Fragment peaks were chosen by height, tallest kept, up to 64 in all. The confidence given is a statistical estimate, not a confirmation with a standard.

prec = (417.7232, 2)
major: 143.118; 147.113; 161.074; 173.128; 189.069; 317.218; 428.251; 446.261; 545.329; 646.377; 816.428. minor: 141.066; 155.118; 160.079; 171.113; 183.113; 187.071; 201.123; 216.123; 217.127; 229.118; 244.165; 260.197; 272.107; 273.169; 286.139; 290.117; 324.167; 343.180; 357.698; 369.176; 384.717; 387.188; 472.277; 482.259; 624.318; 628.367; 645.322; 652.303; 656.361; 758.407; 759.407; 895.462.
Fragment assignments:
m/z 147.113: y1 +K
m/z 260.197: y2 +L
m/z 317.218: y3 +G
m/z 446.261: y4 +E
m/z 545.329: y5 +V
m/z 273.169: y5^2+
m/z 646.377: y6 +T
m/z 189.069: b2 +GM
m/z 290.117: b3 +T
m/z 428.251: y4-H2O
m/z 628.367: y6-H2O
m/z 759.407: y7-H2O
m/z 272.107: b3-H2O
m/z 161.074: a2
m/z 143.118: internal GL-CO
m/z 171.113: internal GL
m/z 173.128: internal TV-CO
m/z 183.113: internal TV-H2O
m/z 187.071: internal EG
m/z 201.123: internal TV
m/z 229.118: internal VE
m/z 286.139: internal VEG
m/z 387.188: internal TVEG
First choice: GMTVEGLK [firm]
Modifications: none
Molecular formula: C35H63N9O12S
Precursor mass error: +0.2 ppm
Explained intensity: 82%
Bond coverage: 6 of 7
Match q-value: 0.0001
Taxon: Mus musculus

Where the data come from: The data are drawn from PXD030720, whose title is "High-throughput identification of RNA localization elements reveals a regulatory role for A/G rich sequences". Sample from Mus musculus. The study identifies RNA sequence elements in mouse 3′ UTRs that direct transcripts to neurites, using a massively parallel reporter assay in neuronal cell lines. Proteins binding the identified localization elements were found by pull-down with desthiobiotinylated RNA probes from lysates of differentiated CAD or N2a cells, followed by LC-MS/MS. Proteins were cut into peptides with trypsin. The peptides were measured on Q Exactive HF. Peaks come from MaxQuant's processed lists, in which most multiply charged fragments are given as 1+.